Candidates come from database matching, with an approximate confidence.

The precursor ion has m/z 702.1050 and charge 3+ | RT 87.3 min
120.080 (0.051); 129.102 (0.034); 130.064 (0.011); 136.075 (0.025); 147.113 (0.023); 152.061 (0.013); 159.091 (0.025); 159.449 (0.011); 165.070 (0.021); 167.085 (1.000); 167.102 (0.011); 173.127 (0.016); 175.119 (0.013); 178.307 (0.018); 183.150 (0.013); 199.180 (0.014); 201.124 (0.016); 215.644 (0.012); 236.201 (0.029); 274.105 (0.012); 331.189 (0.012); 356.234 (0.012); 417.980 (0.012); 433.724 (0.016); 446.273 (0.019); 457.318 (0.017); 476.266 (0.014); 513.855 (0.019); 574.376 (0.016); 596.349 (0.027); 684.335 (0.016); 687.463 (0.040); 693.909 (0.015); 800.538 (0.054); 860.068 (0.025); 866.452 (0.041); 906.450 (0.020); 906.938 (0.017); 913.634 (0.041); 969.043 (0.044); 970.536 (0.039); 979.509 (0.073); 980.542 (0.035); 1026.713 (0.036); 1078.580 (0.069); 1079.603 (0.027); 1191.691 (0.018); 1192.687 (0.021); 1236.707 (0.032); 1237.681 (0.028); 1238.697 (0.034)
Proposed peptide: TGDLSHLAAIVILLLKIWK
Certainty: probable, 90%
Lower-ranked matches: nothing close
Modified residues: none
Chemical formula: C101H170N24O24
Calculated monoisotopic mass: 2103.2820 Da
Precursor mass error: +5.3 ppm
Intensity explained: 27%
Backbone bonds with an ion: 11 of 18
Organism: Homo sapiens
Measured neutral mass: 2103.293 Da
Assignments: 979.509 = b10, 1078.580 = b11, 800.538 = y6, 866.452 = b9, 913.634 = y7, 687.463 = y5, 1026.713 = y8, 129.102 = y1-H2O, 596.349 = b12^2, 159.091 = imm W, 147.113 = y1, 1192.687 = b12 M+1, 446.273 = y3, 513.855 = y8^2, 1191.691 = b12, 457.318 = y7^2, 574.376 = y4, 433.724 = b9^2, 274.105 = b3, 167.102 = y2^2

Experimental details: The biological source of the sample is Homo sapiens. Protease used: trypsin. Data were collected with HCD fragmentation on Orbitrap Fusion Lumos.